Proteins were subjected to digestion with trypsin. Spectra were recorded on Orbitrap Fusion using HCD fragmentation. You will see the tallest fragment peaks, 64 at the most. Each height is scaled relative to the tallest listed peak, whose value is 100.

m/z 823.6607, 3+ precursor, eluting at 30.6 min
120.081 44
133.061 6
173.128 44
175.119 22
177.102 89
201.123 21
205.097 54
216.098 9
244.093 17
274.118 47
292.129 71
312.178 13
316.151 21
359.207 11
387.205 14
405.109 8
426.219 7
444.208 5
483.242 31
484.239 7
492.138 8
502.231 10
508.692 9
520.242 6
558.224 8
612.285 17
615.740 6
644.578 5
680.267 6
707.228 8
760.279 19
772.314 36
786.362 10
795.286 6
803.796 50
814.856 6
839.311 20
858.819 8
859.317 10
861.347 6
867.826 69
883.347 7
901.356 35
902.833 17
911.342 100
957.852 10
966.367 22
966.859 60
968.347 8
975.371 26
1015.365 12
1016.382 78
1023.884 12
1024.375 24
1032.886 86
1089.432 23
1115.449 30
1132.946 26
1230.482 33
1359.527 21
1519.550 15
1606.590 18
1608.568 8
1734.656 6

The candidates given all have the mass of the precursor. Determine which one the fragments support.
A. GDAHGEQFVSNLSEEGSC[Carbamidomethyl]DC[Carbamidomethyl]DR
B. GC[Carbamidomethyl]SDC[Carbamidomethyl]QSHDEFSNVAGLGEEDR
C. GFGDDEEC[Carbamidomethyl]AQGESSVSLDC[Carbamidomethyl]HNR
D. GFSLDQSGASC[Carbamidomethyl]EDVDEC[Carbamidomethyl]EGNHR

D, i.e. GFSLDQSGASC[Carbamidomethyl]EDVDEC[Carbamidomethyl]EGNHR. Count of matched b and y ions: 2 for A, 1 for B, 4 for C and 30 for D.

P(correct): 0.99
Assigned peaks:
ion	m/z
imm. F	120.081
SL-CO internal	173.128
y1	175.119
a2	177.102
SL internal	201.123
b2	205.097
QS internal	216.098
DQ internal	244.093
b3-H2O	274.118
b3	292.129
y2	312.178
SLD internal	316.151
b4-H2O	387.205
C[Carbamidomethyl]ED internal	405.109
y3	426.219
SLDQ internal	444.208
y4	483.242
SC[Carbamidomethyl]ED internal	492.138
b5-H2O	502.231
y8++	508.692
b5	520.242
y9++	558.224
y5	612.285
y10++	615.740
y11++	680.267
y12++	760.279
y6	772.314
y13-NH3++	795.286
y13++	803.796
y14++	839.311
y15-H2O++	858.819
y15-NH3++	859.317
y15++	867.826
y7-H2O	883.347
y7	901.356
y16-NH3++	902.833
y16++	911.342
y17-H2O++	966.367
y17-NH3++	966.859
y17++	975.371
y8	1016.382
y18-H2O++	1023.884
y18-NH3++	1024.375
y18++	1032.886
y19++	1089.432
y9	1115.449
y20++	1132.946
y10	1230.482
y11	1359.527
y12	1519.550
y13	1606.590
y15	1734.656